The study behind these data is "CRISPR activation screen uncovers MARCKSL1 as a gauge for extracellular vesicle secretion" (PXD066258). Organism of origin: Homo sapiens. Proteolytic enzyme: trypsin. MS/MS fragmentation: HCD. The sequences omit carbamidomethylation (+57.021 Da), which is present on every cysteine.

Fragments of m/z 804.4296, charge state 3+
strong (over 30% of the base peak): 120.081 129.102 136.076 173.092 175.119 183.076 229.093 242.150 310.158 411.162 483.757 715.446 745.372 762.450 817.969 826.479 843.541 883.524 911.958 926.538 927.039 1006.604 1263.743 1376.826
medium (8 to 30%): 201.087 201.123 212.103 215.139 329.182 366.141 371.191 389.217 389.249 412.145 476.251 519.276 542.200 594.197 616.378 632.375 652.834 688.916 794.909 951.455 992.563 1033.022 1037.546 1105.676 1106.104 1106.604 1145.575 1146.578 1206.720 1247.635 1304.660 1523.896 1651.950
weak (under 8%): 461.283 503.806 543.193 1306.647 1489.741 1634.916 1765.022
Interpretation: EAGGNMSIQFLGTVYKVNILTR, confident
Modifications: none | Formula: C107H175N29O32S | Protein: Propionyl-CoA carboxylase alpha chain, mitochondrial (PCCA, P05165) | Protein positions: 620-641 | Species: Homo sapiens | Order not fixed by the main ion series: E1-A2, G3-M6, N18-I19, L20-T21
Fragment annotation: imm(F) at 120.081, imm(Y) at 136.076, a2+ at 173.092, y1+ at 175.119, b2-H2O+ at 183.076, b2+ at 201.087, int(SI) at 201.123, int(LT) at 215.139, int(GGN) at 229.093, int(IQ) at 242.150, int(SIQ) at 329.182, int(IQF) at 389.217, y3+ at 389.249, b5-H2O+ at 411.162, b5-NH3+ at 412.145, int(SIQF) at 476.251, y8++ at 503.806, b6-H2O+ at 542.200, y5+ at 616.378, y11++ at 632.375, y12++ at 688.916, y6+ at 715.446, y13++ at 762.450, y14-NH3++ at 817.969, y14++ at 826.479, y7+ at 843.541, y16++ at 926.538, y16++ M+1 at 927.039, y8+ at 1006.604, y9+ at 1105.676, y20++ at 1106.104, y20++ M+1 at 1106.604, y10+ at 1206.720, y11+ at 1263.743, y12+ at 1376.826, y13+ at 1523.896, y14-NH3+ at 1634.916, y14+ at 1651.950, y15+ at 1765.022